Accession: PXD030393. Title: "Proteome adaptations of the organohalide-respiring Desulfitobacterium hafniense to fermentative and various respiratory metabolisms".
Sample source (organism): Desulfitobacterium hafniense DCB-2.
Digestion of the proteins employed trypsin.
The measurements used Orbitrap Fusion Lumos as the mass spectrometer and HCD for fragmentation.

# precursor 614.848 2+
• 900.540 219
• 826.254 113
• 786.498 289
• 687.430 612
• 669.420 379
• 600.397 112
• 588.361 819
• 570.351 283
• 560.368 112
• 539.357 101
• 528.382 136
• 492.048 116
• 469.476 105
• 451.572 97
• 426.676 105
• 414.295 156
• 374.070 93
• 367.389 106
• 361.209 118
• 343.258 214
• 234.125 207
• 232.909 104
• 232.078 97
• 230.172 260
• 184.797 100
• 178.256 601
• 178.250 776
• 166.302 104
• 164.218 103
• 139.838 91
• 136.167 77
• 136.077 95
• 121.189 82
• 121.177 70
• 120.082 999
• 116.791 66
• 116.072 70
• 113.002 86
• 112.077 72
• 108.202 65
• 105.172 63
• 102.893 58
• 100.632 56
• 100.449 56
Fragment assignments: {"343.258": "b(1) +[+229.1629]-L", "414.295": "b(2) +A", "588.361": "b(4) +SS", "687.430": "b(5) +V", "786.498": "b(6) +V", "900.540": "b(7) +N", "570.351": "b(4)-H2O", "669.420": "b(5)-H2O", "560.368": "a(4)", "120.082": "imm F", "136.077": "imm Y", "230.172": "intact tag"}
Best hit: [+229.1629]-LASSVVNFY (very strong)
Modified residues: a TMT 6/10/11-plex tag on the N-terminus
Chemical formula: C55[13C]4H90N11[15N]O16
Matched intensity: 51%
Protein: Stage 0 sporulation protein A homolog (Dhaf_0410, B8G1V4)
Residues: 290-298
Cleavage: one end was not made by the enzyme